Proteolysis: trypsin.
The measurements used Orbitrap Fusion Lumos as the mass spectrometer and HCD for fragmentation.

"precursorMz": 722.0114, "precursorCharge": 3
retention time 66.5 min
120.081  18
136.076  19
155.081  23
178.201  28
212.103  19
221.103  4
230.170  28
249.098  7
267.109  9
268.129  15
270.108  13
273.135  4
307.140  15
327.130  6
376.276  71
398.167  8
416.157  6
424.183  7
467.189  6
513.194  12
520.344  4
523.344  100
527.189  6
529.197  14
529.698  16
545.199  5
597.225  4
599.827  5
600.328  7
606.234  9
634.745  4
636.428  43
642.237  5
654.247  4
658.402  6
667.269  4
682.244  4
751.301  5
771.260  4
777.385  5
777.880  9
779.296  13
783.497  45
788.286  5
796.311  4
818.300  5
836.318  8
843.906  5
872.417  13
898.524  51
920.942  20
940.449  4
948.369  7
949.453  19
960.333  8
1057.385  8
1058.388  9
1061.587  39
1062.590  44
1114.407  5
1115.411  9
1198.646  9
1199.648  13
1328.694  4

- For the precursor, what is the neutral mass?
  Neutral mass: 2163.012 Da; formula: (m/z − 1.00728) × 3.

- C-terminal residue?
  Lysine (K).

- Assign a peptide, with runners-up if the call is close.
  (ac)-AGPGPGDQDEHYDFLFK(tmt), 0.99

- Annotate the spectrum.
  120.081	imm F
136.076	imm Y
155.081	internal GP
212.103	internal GPG
230.170	intact tag
249.098	internal EH-18
267.109	internal EH
268.129	b_3
270.108	internal PGD
307.140	b_4-18
327.130	internal GPGD
376.276	y_1
398.167	internal PGDQ
416.157	internal HYD
424.183	internal PGPGD
513.194	internal PGDQD
523.344	y_2
545.199	internal DEHY
599.827	y_7^2
600.328	y_7^2 isotope
636.428	y_3
642.237	internal PGDQDE
777.385	y_10-17^2
777.880	y_10-17^2 isotope
783.497	y_4
898.524	y_5
948.369	b_10-18
1061.587	y_6
1062.590	y_6 isotope
1198.646	y_7
1199.648	y_7 isotope

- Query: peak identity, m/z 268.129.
  m/z 268.129 = b_3; the first 3 residues (AGP), charge 1+.

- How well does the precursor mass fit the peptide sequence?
  The m/z should be 722.0110 in theory, so the error is +0.5 ppm.